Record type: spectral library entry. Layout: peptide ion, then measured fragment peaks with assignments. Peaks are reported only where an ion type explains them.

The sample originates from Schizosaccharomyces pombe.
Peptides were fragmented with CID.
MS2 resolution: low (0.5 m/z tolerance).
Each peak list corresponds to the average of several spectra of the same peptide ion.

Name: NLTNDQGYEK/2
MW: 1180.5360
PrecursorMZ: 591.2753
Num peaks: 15
200.1 7 a2
228.2 6 b2
276.2 2 y2
329.2 2 b3
477.7 4 y8 2+
496.3 4 y4
534.3 4 y9 2+
582.3 100 precursor-H2O 2+
624.3 5 y5
739.4 4 y6
853.4 16 y7
854.4 4 y7 iso1
954.4 42 y8
955.3 15 y8 iso1
1035.6 2 b9
Match confidence: 99%

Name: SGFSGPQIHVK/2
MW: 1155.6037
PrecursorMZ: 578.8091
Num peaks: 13
383.2 28 y3
433.2 51 y8 2+
496.3 27 y4
535.4 30 y10 2+
721.5 100 y6
722.4 41 y6 iso1
756.3 25 b8-H2O
778.4 85 y7
779.3 44 y7 iso1
865.5 83 y8
866.4 29 y8 iso1
894.4 20 b9-NH3
911.4 32 b9
Match confidence: 99%

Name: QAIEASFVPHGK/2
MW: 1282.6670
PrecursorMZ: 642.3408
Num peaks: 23
313.2 10 b3
420.3 29 y4-H2O
424.3 8 b4-H2O
425.4 11 b4-NH3
438.3 100 y4
439.3 16 y4 iso1
477.4 11 y9-H2O 2+
496.2 10 b5-NH3
537.4 20 y5
569.6 10 y11-H2O 2+ or b11 2+
582.3 10 b6-H2O
684.4 26 y6
685.5 10 y6 iso1
747.4 9 b7
771.5 47 y7
828.5 36 b8-H2O
842.5 37 y8
846.5 18 b8
971.6 24 y9
972.5 12 y9 iso1
1062.6 10 b10-H2O
1080.7 8 b10
1084.6 16 y10
Match confidence: 99%

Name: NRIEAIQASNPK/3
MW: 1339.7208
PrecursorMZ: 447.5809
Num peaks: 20
244.2 14 y2
313.9 28 y6-H2O 2+
322.9 24 y6 2+
349.4 38 b6 2+
358.3 6 y3
384.3 4 b3
413.4 41 b7 2+
492.1 10 b9 2+
498.3 4 y5-H2O
513.3 12 b4
516.3 100 y5
517.3 19 y5 iso1
540.4 10 b10-H2O 2+
549.5 18 b10 2+
584.3 65 b5
585.4 14 b5 iso1
644.4 84 y6
645.4 24 y6 iso1
697.5 37 b6
698.5 13 b6 iso1
Match confidence: 99%

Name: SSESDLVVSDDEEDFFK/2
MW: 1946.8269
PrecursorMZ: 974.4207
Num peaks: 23
441.3 9 y3
556.2 7 y4
601.2 6 b6-H2O
700.3 16 b7-H2O
718.4 19 b7
799.5 17 b8-H2O
817.4 29 b8
904.4 7 b9
922.1 8 y16-H2O 2+
929.5 11 y7
930.4 6 y7 iso1
1044.3 26 y8
1045.4 11 y8 iso1
1131.4 100 y9
1132.4 41 y9 iso1
1230.4 79 y10
1231.5 40 y10 iso1
1329.6 18 y11
1330.7 14 y11 iso1
1489.6 6 b14-H2O
1507.7 6 b14
1801.8 8 b16
1802.9 6 b16 iso1
Match confidence: 99%